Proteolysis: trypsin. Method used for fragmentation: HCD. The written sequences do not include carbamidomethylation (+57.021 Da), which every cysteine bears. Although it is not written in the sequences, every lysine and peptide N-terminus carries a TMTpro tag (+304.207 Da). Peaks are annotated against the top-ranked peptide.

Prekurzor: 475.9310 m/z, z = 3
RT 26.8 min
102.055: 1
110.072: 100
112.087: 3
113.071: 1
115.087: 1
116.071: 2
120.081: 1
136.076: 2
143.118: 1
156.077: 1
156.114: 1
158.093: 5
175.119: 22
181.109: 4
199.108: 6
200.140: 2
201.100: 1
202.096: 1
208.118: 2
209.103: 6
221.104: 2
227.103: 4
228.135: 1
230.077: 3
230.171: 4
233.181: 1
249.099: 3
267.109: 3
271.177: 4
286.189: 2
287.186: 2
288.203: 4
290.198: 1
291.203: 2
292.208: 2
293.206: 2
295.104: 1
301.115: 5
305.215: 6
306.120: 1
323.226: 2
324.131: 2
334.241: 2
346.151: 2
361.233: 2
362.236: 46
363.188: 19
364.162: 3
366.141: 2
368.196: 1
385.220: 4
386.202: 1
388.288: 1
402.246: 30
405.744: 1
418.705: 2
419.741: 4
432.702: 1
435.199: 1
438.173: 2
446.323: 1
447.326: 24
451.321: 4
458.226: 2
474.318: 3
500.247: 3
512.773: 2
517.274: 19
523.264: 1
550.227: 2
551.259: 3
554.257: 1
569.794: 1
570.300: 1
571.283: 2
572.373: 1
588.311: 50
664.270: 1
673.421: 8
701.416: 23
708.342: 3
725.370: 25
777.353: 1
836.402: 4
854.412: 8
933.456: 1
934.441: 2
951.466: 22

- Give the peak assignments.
  y1 (175.119), y2 (288.203), y3 (402.246), y4 (517.274), y5 (588.311), y6 (725.370), y6++ (363.188), y7 (854.412), y8 (951.466), b1 (362.236), b3 (572.373), b4 (701.416), b5++ (419.741), b7++ (512.773), b8++ (569.794), y1-NH3 (158.093), y2-NH3 (271.177), y3-NH3 (385.220), y4-NH3 (500.247), y5-H2O (570.300), y5-NH3 (571.283), y6-NH3 (708.342), y7-H2O (836.402), y7-H2O++ (418.705), y8-H2O (933.456), y8-NH3 (934.441), a1 (334.241), a2 (447.326), a4 (673.421), HA-CO internal (181.109), PE-CO internal (199.108), NL-CO internal (200.140), HA internal (209.103), PE internal (227.103), NL internal (228.135), DN internal (230.077), EH-H2O internal (249.099), EH internal (267.109), ADN internal (301.115), HAD internal (324.131), PEH-H2O internal (346.151), PEH internal (364.162), PEHA internal (435.199), HADN internal (438.173), PEHAD internal (550.227), PEHADN internal (664.270), imm(E) (102.055), imm(H) (110.072), imm(R-NH3) (112.087), intact tag (305.215)

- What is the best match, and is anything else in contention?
  - GIPEHADNLR (prob. 99%)

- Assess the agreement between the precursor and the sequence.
  +1.1 ppm, based on a calculated m/z of 475.9305.

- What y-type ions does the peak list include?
  y1, y2, y3, y4, y5, y6, y7 and y8.

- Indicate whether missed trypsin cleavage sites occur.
  The peptide contains none.